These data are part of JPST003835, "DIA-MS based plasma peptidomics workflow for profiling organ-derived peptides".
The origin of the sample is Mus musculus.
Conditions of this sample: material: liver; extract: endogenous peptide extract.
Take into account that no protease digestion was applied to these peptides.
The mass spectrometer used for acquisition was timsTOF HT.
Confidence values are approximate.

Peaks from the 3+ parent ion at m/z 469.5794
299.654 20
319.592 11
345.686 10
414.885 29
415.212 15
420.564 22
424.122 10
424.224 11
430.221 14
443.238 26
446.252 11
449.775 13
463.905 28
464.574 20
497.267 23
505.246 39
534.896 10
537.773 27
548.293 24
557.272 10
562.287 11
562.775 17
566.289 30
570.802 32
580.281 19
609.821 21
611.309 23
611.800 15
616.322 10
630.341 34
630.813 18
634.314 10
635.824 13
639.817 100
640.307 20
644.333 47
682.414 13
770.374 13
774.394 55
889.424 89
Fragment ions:
- y6, 774.394
- y7 +D, 889.424
- y9^2+ +GK, 537.773
- y10^2+ +F, 611.309
- y11^2+ +G, 639.817
- b7^2+, 345.686
- b9^2+ +FR, 497.267
- b10^2+ +F, 570.802
- b11^2+ +F, 644.333
- y11-18^2+, 630.813
- b10-17^2+, 562.287
- b11-17^2+, 635.824
- prec-17^3+, 463.905
Top hit: KGFGKDGFRFFT, almost certain, 99%
Modifications: none | Calculated monoisotopic mass: 1405.7143 Da | Error: +1.5 ppm | Bonds covered: 9 of 11 | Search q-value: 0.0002 | Protein match: Pyridoxine-5'-phosphate oxidase (Pnpo, Q91XF0) | Location: 100-111 | Taxon: Mus musculus | Observed mass: 1405.716 Da | Residues the ladder does not order: G4-K5, F8-R9